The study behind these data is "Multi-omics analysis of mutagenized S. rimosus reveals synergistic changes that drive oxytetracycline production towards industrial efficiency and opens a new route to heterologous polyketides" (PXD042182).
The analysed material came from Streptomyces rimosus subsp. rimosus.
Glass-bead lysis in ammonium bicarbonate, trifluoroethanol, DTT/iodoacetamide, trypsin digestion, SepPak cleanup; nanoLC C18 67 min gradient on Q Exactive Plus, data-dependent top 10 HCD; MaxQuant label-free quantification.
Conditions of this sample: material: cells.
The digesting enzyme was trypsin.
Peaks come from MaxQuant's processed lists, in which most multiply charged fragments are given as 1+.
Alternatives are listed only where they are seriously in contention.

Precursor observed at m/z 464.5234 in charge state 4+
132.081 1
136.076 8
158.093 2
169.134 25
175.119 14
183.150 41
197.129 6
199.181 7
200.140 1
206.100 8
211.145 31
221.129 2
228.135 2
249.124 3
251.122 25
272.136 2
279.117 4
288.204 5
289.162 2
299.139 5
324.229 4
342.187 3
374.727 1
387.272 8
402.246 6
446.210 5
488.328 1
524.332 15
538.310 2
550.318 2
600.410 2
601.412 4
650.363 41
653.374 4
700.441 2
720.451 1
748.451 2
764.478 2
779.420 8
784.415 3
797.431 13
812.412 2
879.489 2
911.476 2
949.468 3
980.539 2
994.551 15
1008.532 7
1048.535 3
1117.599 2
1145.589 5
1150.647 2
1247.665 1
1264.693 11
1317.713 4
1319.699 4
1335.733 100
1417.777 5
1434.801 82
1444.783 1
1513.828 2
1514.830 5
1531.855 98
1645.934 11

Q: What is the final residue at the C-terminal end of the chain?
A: R = arginine.

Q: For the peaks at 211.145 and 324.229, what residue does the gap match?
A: For a gap of 113.084, the match is leucine or isoleucine (L/I), with residue mass 113.084.

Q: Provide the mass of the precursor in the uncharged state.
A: Result 1854.064 Da; calc: (m/z − 1.00728) × 4.

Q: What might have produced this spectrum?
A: PLLPVANRPIMEHVLR (0.99)

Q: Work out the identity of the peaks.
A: 1335.73 is y11+, 1531.86 is y13+, 1434.80 is y12+, 183.15 is a2+, 211.15 is b2+, 169.13 is internal-PV-CO, 524.33 is y4+, 994.55 is y8+, 175.12 is y1+, 1264.69 is y10+, 387.27 is y3+, 197.13 is internal-PV, 1417.78 is y12-NH3+, 288.20 is y2+, 1514.83 is y13-NH3+, 653.37 is y5+, 324.23 is b3+, 1317.71 is y11-H2O+, 784.42 is y6+, 342.19 is internal-ANR, 879.49 is y7-H2O+, 538.31 is internal-PVANR, 158.09 is y1-NH3+, 1150.65 is y9+, 1247.67 is y10-NH3+

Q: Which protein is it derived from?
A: D-glycero-alpha-D-manno-heptose 1-phosphate guanylyltransferase (hddC2, A0ABY3ZGF4), residues 24 to 39.

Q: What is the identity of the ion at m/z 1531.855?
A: m/z 1531.855, ion y13+, the last 13 residues (PVANRPIMEHVLR), charge 1+.

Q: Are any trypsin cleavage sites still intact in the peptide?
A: None were missed.

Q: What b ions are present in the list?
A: b2 and b3.